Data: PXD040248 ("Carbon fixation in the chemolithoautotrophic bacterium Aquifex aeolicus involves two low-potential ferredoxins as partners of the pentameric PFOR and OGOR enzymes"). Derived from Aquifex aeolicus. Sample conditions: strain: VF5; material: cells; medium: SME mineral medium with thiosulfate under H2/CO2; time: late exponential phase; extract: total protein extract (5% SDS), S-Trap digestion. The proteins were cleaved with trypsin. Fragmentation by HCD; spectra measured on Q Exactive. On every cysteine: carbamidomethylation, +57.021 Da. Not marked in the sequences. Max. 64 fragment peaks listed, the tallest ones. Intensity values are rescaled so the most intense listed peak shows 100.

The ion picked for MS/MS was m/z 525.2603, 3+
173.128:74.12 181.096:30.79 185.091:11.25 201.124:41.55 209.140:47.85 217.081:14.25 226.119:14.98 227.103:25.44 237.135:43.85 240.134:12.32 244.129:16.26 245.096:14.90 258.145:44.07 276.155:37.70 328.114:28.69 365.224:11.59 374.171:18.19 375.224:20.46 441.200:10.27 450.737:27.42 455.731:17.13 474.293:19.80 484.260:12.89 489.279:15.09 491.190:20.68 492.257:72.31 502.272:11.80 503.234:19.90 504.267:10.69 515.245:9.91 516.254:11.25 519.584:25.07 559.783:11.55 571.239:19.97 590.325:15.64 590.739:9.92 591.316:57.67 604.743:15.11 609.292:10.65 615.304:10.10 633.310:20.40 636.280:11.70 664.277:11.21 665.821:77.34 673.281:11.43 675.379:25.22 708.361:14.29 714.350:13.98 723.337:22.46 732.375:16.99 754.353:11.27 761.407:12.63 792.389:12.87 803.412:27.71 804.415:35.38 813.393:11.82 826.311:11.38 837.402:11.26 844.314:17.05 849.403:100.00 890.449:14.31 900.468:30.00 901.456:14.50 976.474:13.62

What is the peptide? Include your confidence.
1) KDPDDLEKEEVEK - firm, 99%

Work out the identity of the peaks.
ion	m/z
y11++	665.821
y2-H2O	258.145
y2	276.155
internal DPD	328.114
b2-NH3	227.103
precursor-NH3+++	519.584
y12++	723.337
y3	375.224
y5	633.310
b5	571.239
b2	244.129
b2-H2O	226.119
y7	890.449
y6	761.407
y8++	502.272
y9++	559.783
y4	504.267
internal PDDL	441.200
y5-H2O	615.304

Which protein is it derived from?
Glycoside hydrolase family 57 N-terminal domain-containing protein (aq_720, O66934), residues 82 to 94.

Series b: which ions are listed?
b2 and b5.